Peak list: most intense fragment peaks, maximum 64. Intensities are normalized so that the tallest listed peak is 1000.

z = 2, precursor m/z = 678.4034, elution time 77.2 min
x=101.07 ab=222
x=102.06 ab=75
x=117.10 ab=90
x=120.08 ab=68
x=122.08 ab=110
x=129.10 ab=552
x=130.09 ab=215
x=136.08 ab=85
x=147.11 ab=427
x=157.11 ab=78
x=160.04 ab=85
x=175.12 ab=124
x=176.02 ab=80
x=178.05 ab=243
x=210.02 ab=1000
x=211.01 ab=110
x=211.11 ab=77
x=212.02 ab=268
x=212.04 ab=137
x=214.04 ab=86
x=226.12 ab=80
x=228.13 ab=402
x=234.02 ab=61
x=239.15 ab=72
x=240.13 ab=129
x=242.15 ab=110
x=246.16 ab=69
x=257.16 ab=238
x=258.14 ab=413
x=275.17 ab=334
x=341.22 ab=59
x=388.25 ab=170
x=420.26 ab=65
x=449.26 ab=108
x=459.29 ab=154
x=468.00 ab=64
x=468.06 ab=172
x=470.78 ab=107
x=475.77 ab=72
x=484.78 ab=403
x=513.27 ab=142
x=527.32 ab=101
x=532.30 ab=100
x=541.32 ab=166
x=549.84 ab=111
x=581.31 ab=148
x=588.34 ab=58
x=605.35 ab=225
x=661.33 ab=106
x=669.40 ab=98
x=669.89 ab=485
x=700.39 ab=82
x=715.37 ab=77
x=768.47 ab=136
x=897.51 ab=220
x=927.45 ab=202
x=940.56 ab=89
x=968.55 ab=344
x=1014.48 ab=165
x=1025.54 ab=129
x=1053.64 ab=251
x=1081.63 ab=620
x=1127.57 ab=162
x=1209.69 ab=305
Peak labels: 147.11 (y1 +K); 275.17 (y2 +Q); 388.25 (y3 +I); 459.29 (y4 +A); 768.47 (b7); 897.51 (b8 +E); 449.26 (b8²⁺); 968.55 (b9 +A); 484.78 (b9²⁺); 1081.63 (b10 +I); 541.32 (b10²⁺); 1209.69 (b11 +Q); 605.35 (b11²⁺); 129.10 (y1-H2O); 130.09 (y1-NH3); 257.16 (y2-H2O); 258.14 (y2-NH3); 475.77 (b9-H2O²⁺); 940.56 (a9); 1053.64 (a10); 669.40 (precursor-H2O²⁺); 669.89 (precursor-NH3²⁺); 242.15 (int IQ); 101.07 (immonium Q); 102.06 (immonium E)
Likeliest peptide: TKLRATPEAIQK
ID confidence: 90%
Lower-ranked matches: nothing close
Chemical formula: C59H106N18O18; Theoretical neutral mass: 1354.7932 Da; Bond coverage: 5 of 11; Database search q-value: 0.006; From protein: RNA-binding protein 41 (Rbm41, Q8JZV4); Residues: 108-119; Stretches of unproven order: T1-P7

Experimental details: The study's record names Homo sapiens and Mus musculus. Proteolysis was carried out with trypsin. The mass spectrometer was Q Exactive.